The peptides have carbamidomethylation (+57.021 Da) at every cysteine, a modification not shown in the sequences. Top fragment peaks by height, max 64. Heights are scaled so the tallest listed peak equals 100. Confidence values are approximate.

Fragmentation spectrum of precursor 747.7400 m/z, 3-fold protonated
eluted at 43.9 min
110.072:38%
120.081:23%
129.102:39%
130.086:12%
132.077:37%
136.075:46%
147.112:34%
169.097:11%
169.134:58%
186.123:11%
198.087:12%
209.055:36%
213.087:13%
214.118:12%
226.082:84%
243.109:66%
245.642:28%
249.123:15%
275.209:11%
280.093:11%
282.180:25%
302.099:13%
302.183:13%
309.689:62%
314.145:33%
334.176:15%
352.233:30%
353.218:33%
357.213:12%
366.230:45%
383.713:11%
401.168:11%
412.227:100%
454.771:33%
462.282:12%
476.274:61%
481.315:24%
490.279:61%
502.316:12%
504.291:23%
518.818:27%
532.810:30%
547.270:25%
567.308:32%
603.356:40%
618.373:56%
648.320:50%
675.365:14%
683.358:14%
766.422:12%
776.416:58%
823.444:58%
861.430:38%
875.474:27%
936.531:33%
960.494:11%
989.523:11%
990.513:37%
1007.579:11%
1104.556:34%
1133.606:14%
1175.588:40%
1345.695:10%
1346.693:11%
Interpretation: (ac)-KAGLAHLYGIAGSVNVTGDEVK
Confidence: high
Mods: acetylation on the N-terminus; Bond coverage: 8 of 21; Measured neutral mass: 2240.198 Da; Residues whose order the peaks leave open: K1-Y8, G9-I10, G12-S13, N15-V16, G18-V21
Marked peaks: {"y1": 147.112, "y5": 547.270, "y6": 648.320, "y8": 861.430, "y9": 960.494, "y11": 1104.556, "y12": 1175.588, "y14": 1345.695, "y1-H2O": 129.102, "y1-NH3": 130.086, "y3-H2O": 357.213, "imm H": 110.072, "imm Y": 136.075, "y14 iso1": 1346.693}

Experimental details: In terms of species, the sample is from Homo sapiens. Digestion: trypsin. Fragmentation used: HCD.